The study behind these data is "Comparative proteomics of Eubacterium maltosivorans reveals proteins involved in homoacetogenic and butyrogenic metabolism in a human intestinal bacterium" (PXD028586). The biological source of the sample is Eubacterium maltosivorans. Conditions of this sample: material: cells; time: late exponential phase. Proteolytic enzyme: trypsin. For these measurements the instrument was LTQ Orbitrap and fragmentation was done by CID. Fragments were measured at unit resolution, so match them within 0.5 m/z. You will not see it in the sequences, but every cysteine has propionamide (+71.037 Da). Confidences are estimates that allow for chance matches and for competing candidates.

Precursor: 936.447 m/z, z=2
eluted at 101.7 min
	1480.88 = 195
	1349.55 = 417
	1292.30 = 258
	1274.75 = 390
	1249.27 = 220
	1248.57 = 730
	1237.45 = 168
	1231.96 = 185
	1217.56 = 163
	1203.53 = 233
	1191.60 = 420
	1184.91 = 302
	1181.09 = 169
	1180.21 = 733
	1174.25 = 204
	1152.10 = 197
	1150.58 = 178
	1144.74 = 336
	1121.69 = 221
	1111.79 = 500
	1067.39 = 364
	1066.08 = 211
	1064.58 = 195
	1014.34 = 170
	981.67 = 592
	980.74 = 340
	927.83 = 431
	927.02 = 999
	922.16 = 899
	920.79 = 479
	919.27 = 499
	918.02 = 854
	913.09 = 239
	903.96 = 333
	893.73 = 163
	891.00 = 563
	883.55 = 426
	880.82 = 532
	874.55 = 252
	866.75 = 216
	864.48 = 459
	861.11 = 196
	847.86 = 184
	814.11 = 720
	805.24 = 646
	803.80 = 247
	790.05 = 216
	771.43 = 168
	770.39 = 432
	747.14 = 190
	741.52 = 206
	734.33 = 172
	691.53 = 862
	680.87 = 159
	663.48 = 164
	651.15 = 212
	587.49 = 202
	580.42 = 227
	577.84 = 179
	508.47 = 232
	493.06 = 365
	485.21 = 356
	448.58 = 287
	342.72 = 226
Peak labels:
y4	493.06
y5	580.42
y6	651.15
y10	981.67
y12	1191.60
y13	1248.57
y14	1349.55
y15	1480.88
b11	1150.58
y12-18(2+)	587.49
b12-18	1203.53
Possible sequences:
  MIFMTGPLTGTAASCSGR [99%]
PTMs: only the fixed ones; Calculated mass: 1870.8740 Da; Intensity explained: 17%; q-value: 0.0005; Species: Eubacterium maltosivorans; Residues whose order the peaks leave open: M1-F3, P7-L8, T9-T11, C15-R18